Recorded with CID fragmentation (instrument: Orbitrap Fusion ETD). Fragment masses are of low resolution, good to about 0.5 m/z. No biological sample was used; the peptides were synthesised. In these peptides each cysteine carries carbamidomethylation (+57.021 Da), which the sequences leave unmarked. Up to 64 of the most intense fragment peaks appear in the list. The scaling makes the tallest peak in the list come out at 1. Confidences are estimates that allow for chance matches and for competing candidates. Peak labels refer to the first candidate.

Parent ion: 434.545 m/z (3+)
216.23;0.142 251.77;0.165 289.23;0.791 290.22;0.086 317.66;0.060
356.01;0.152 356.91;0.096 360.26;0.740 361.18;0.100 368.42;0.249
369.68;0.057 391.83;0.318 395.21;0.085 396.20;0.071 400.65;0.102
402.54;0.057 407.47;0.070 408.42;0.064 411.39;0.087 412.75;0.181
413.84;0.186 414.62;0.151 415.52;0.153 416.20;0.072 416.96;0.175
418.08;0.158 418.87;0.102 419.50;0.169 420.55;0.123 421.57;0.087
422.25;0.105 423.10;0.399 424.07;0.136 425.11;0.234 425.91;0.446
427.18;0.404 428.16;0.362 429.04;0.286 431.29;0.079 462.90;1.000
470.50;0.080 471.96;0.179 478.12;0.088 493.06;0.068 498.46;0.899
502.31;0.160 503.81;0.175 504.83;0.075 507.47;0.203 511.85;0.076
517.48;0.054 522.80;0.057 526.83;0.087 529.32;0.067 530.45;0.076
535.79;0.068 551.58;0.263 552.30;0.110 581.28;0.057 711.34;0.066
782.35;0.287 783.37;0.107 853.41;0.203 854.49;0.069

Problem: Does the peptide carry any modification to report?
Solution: No, none.

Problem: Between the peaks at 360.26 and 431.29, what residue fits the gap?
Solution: The residue matching the gap of 71.03 is alanine (A), residue mass 71.04.

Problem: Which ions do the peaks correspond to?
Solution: y_3 = 289.23, y_4 = 360.26, y_5 = 431.29, y_5 2+ = 216.23, y_6 = 502.31, y_6 2+ = 251.77, y_11 2+ = 522.80, y_12 2+ = 551.58, b_10 2+ = 471.96, b_11 2+ = 507.47, b_12 2+ = 535.79, b_7-H2O = 711.34, b_10-H2O 2+ = 462.90, b_11-H2O 2+ = 498.46, y_13 3+ or b_8-H2O 2+ = 391.83, y_4 13C = 361.18

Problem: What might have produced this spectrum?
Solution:
#1 EAGARDEAAAAGGR | 0.99